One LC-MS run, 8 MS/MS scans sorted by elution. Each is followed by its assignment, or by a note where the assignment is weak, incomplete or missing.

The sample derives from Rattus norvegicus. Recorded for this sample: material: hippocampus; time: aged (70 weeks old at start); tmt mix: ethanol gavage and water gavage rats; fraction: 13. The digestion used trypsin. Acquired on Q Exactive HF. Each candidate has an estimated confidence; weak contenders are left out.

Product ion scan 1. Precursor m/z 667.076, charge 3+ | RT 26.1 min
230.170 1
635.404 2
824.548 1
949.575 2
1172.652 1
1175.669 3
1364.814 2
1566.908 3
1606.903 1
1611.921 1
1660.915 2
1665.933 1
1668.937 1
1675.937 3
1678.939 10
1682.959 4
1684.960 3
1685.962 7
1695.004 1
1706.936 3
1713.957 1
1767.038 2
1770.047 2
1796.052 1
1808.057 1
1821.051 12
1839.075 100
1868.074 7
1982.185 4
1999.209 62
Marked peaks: y3 635.404, b2 824.548, y6 949.575, y8 1175.669, b7 1364.814, precursor 1999.209
Peptide matches:
1. (+304.21)-SK(+304.21)PEASRPSK(+304.21), probability 0.70
2. anything else, probability 0.30
Neutral mass: 1998.206 Da

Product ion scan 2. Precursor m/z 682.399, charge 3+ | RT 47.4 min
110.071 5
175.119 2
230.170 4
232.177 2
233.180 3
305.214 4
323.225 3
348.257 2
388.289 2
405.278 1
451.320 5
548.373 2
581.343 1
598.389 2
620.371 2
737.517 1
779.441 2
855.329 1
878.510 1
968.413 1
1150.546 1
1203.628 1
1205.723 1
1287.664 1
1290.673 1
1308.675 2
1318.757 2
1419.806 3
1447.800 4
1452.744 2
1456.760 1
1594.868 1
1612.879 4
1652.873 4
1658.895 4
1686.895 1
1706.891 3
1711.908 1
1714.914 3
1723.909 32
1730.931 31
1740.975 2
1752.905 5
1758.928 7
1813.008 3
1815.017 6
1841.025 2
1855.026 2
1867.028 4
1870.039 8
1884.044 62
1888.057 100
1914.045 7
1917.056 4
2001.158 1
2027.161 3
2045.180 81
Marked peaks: intact tag 305.214, y1 451.320, y2 598.389, b1 737.517, y9-H2O 1290.673, y9 1308.675, a8 1419.806, b8 1447.800, b9 1594.868, precursor 2045.180
Peptide matches:
1. (+304.21)-K(+304.21)GSLSTNEFK(+304.21) with a sodium ion in place of a proton (+21.982 Da) (unlocalised), probability 0.30
2. anything else, probability 0.70
Neutral mass: 2044.175 Da

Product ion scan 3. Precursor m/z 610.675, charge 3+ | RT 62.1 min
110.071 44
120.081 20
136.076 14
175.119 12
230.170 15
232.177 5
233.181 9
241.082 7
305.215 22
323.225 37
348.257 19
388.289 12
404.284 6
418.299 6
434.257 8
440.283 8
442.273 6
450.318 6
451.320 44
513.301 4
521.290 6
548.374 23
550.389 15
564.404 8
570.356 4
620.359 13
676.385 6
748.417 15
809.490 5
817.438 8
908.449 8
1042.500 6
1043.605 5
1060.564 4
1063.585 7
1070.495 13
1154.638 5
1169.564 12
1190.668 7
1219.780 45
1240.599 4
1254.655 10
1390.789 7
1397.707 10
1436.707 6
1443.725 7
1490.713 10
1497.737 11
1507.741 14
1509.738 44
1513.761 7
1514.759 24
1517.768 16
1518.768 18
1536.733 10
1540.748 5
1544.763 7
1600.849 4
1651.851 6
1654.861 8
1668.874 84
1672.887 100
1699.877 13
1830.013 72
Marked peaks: intact tag 305.215, y1 451.320, b2 521.290, y2 550.389, b3 620.359, b4 748.417, y4 809.490, b5 908.449, precursor 1830.013
Peptide matches:
1. (+304.21)-DTVQC(+57.02)LC(+57.02)VVK(+304.21), probability 0.90
Bonds covered: 7 of 9
Neutral mass: 1829.003 Da
Order not shown by the fragments: D1-T2, C7-V8

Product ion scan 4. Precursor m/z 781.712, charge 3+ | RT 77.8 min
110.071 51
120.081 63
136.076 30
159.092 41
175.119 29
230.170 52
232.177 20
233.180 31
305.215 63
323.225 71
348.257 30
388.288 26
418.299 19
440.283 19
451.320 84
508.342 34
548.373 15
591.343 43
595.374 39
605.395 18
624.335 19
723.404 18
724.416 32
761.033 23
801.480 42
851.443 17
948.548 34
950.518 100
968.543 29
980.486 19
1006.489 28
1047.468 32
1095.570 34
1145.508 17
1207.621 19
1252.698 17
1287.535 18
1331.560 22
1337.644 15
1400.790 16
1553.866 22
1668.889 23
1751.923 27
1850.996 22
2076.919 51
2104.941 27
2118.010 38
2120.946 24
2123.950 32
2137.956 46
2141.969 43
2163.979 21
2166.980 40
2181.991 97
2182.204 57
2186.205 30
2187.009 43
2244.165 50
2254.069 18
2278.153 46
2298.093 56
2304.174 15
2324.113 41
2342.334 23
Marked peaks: intact tag 305.215, y1 451.320, y2 508.342, y3 595.374, y4 724.416, b5 851.443, y6 968.543, b6 980.486
Peptide matches:
1. (+304.21)-TTTNEELEDMLESGK(+304.21) with a calcium ion in place of two protons (+37.947 Da) (unlocalised), probability 0.75
2. anything else, probability 0.25
Neutral mass: 2342.114 Da

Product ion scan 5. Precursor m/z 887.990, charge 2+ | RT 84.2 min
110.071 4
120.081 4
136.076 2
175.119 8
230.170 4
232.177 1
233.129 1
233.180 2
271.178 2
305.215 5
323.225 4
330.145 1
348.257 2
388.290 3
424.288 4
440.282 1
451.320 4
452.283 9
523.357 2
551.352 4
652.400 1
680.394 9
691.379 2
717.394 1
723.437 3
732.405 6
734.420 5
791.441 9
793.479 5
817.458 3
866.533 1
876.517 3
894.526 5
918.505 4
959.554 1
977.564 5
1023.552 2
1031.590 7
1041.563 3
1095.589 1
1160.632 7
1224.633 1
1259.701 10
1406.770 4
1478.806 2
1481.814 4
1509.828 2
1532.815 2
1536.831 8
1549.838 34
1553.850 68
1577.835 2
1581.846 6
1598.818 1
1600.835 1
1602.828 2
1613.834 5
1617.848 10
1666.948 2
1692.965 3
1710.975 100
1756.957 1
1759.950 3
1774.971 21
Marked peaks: immonium F 120.081, immonium Y 136.076, y1 175.119, y2-NH3 271.178, intact tag 305.215, a1 424.288, b1 452.283, a2 523.357, b2 551.352, a3 652.400, b3 680.394, y6-NH3 717.394, y6 734.420, b4 793.479, y7-CH4SO 817.458, a5 866.533, b5-H2O 876.517, b5 894.526, y8-CH4SO 918.505, b6-CH4SO 977.564, b6-H2O 1023.552, y9-CH4SO 1031.590, b6 1041.563, y9 1095.589, y10-CH4SO 1160.632, y10 1224.633, y11-CH4SO 1259.701, precursor 1774.971
Peptide matches:
1. (+304.21)-FVELTM(+15.99)PYSVIR, probability 0.99
Bonds covered: 7 of 11
Neutral mass: 1773.965 Da
Order not shown by the fragments: P7-I11

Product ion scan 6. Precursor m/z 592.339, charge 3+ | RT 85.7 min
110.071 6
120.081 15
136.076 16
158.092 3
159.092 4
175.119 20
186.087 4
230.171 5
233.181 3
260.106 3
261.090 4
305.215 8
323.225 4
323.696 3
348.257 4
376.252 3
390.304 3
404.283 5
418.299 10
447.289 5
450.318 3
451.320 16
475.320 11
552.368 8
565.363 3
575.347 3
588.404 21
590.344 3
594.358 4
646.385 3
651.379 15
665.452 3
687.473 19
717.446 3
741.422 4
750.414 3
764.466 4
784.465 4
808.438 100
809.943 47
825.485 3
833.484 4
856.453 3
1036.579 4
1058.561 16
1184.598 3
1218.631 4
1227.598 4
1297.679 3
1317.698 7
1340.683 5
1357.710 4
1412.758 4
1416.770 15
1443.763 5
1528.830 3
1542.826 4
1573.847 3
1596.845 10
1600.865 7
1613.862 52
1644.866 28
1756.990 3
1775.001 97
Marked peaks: immonium F 120.081, y1-NH3 158.092, y1 175.119, intact tag 305.215, a1 390.304, b1 418.299, b3 588.404, y10 1036.579, b9 1218.631, y12-NH3 1227.598, b10 1317.698, y13-NH3 1340.683, y13 1357.710, b11 1416.770, precursor 1775.001
Peptide matches:
1. (+304.21)-ILGEGSFSTVVLAR + a sodium ion in place of a proton (+21.982 Da) (site open), probability 0.90
Neutral mass: 1773.995 Da

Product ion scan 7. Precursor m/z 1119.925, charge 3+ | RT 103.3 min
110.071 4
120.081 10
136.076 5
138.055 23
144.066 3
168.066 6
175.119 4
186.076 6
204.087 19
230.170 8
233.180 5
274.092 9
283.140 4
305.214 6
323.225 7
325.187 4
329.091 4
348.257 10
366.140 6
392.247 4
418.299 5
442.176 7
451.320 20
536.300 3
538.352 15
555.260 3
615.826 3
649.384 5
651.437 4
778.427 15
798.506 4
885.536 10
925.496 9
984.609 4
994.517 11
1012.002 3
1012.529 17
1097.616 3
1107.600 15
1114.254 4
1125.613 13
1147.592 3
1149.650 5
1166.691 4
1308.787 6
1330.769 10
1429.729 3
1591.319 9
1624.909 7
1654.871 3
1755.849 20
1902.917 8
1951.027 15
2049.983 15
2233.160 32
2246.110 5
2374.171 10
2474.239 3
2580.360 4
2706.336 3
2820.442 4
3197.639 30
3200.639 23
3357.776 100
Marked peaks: immonium F 120.081, PGQ internal 283.140, intact tag 305.214, PVQ internal 325.187, b1 392.247, y1 451.320, b3 536.300, y2 538.352, b4 649.384, y3 651.437, b5 778.427, y4 798.506, y5 885.536, b6 925.496, y6 984.609, b7-H2O 994.517, b7 1012.529, a8 1097.616, b8-H2O 1107.600, precursor-NH3^3 1114.254, b8 1125.613, y9 1308.787, b14 1755.849, b15 1902.917, y14 1951.027, b16 2049.983, y17 2233.160, b18 2246.110, b19 2374.171, y20 2580.360, b23 2820.442, precursor 3357.776
Peptide matches:
1. (+304.21)-SGSLEFSIPGQPNDFFPVQVSFISK(+304.21) with a sodium ion in place of a proton (+21.982 Da); the site is not settled, probability 0.90
Neutral mass: 3356.753 Da

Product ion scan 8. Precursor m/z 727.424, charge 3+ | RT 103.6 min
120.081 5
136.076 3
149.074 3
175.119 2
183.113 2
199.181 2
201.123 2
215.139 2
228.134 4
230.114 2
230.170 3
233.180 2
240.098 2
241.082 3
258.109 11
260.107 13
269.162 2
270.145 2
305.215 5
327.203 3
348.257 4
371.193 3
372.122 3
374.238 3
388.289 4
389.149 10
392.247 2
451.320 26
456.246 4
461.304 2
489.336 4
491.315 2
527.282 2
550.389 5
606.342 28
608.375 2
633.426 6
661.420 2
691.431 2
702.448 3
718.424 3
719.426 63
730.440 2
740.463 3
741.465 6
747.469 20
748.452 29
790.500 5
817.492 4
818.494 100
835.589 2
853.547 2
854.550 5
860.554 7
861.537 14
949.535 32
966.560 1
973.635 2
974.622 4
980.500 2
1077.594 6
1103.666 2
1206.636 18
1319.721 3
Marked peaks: TV-H2O internal 183.113, TV internal 201.123, QE-CO internal 230.114, QE-H2O internal 240.098, QE internal 258.109, MQ internal 260.107, intact tag 305.215, QEL internal 371.193, MQE internal 389.149, b1 392.247, y1 451.320, b2 491.315, y2 550.389, b3 606.342, y3-H2O 633.426, a4 691.431, b4 719.426, y4-H2O 730.440, y4 748.452, a5 790.500, b5 818.494, y5 861.537, b6 949.535, y6 974.622, b7 1077.594, y7 1103.666, b8 1206.636, b9 1319.721
Peptide matches:
1. (+304.21)-SVDLVMQELIN(-17.03)TVK(+304.21), probability 0.75
2. anything else, probability 0.25
Neutral mass: 2179.250 Da